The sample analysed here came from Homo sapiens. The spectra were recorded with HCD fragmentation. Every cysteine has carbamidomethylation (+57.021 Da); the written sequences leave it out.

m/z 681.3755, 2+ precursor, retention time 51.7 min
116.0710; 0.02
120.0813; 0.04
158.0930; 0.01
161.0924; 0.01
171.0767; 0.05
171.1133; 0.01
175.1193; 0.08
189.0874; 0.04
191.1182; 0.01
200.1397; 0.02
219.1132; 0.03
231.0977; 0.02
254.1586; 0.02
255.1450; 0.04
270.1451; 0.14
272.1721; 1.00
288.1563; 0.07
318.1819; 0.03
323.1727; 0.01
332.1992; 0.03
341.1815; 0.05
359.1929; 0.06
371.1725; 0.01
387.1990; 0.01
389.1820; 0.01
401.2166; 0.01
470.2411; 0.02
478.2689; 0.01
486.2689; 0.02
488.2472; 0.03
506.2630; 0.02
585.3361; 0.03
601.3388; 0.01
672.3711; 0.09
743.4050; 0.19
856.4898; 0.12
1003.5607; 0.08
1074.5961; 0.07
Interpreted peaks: 175.1193 = y1 +R, 272.1721 = y2 +P, 387.1990 = y3 +D, 486.2689 = y4 +V, 585.3361 = y5 +V, 672.3711 = y6 +S, 743.4050 = y7 +A, 856.4898 = y8 +L, 1003.5607 = y9 +F, 1074.5961 = y10 +A, 189.0874 = b2 +ST, 288.1563 = b3 +V, 359.1929 = b4 +A, 506.2630 = b5 +F, 158.0930 = y1-NH3, 255.1450 = y2-NH3, 171.0767 = b2-H2O, 270.1451 = b3-H2O, 341.1815 = b4-H2O, 488.2472 = b5-H2O, 601.3388 = b6-H2O, 161.0924 = a2, 478.2689 = a5, 171.1133 = VA internal, 191.1182 = AF-CO internal, 219.1132 = AF internal, 318.1819 = VAF internal, 332.1992 = AFL internal, 120.0813 = imm(F)
Match: STVAFLASVVDPR, 0.99
Mods: none
Chemical formula: C61H100N16O19
Theoretical neutral mass: 1360.7351 Da
Error: +1.0 ppm
Precursor neutral mass: 1360.736 Da
Order taken from the database: S1-T2